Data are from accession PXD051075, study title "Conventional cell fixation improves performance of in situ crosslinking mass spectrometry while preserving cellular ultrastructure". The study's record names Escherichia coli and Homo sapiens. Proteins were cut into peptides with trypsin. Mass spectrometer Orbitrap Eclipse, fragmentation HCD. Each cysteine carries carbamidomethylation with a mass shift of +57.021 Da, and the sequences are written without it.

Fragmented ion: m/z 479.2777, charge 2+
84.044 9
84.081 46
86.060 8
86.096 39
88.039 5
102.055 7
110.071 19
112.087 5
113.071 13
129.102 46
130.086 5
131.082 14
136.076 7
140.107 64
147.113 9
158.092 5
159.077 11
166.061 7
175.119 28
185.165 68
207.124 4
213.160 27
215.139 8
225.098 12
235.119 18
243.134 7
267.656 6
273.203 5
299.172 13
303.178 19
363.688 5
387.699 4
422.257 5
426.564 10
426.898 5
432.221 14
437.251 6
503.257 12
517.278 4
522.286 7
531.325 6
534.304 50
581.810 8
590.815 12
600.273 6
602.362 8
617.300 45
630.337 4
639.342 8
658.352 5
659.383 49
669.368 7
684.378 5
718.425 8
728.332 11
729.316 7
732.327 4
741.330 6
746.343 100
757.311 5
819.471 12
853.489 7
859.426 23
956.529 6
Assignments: imm(R-NH3) = 112.087, y1-NH3 = 158.092, y1 = 175.119, b2 = 299.172, y7++ = 422.257, y4 = 531.325, y5 = 602.362, y6 = 659.383
Best candidate: NK[Propionyl]GAAK[Propionyl]TR
Reliability: possible, 40%
Precursor neutral mass: 956.541 Da